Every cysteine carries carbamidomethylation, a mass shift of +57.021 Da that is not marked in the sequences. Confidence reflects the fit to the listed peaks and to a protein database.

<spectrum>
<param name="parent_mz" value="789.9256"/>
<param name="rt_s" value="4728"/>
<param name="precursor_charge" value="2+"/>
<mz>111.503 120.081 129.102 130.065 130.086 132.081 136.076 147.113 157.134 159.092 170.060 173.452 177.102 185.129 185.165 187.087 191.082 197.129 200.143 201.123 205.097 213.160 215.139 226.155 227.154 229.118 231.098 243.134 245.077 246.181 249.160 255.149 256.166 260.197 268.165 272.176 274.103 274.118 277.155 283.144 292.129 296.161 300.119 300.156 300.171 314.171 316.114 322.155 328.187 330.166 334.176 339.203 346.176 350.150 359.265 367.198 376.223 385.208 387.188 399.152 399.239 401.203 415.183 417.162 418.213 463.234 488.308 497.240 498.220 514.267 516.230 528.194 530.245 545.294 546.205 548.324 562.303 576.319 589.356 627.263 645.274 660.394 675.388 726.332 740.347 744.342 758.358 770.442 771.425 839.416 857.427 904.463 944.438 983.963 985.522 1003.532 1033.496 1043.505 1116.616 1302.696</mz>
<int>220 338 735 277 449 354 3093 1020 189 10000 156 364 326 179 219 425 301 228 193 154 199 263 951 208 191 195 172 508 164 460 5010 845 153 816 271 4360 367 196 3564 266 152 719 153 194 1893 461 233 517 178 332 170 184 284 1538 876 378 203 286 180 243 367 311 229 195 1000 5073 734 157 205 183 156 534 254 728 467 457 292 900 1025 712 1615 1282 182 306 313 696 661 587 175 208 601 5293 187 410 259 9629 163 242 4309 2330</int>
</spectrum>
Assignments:
129.102 y1-H2O
130.086 y1-NH3
136.076 imm. Y
147.113 y1
159.092 imm. W
185.165 IV-CO internal
201.123 EV-CO internal
213.160 IV internal
229.118 EV internal
231.098 TE internal
245.077 DE internal
249.160 a2
260.197 y2
272.176 WI-CO internal
277.155 b2
300.171 WI internal
316.114 DEA internal
322.155 YW-CO internal
328.187 IVD internal
330.166 TEV internal
350.150 YW internal
359.265 y3
399.239 WIV internal
401.203 ATEV internal
415.183 VDEA internal
417.162 DEAT internal
463.234 b3
488.308 y4
514.267 WIVD internal
548.324 a4
562.303 YWIV internal
576.319 b4
589.356 y5
660.394 y6
675.388 b5
771.425 y7-H2O
904.463 y8
985.522 y9-H2O
1003.532 y9
1116.616 y10
1302.696 y11
Leading candidate: LYWIVDEATEVIK
Certainty: 99%
Monoisotopic mass: 1577.8341 Da
Precursor mass error: +1.6 ppm
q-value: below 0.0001
Protein match: Nitrogen fixation protein NifU (SMUL_2994, A0AA86E0P9)
Location: 60-72
Organism: Sulfurospirillum multivorans
Residues the ladder does not order: L1-Y2, D6-E7

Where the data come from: Species in the dataset: Sulfurospirillum multivorans and Sulfurospirillum cavolei NBRC 109482. Digestion enzyme: trypsin. The instrument in this experiment was Orbitrap Fusion; ions were fragmented by HCD.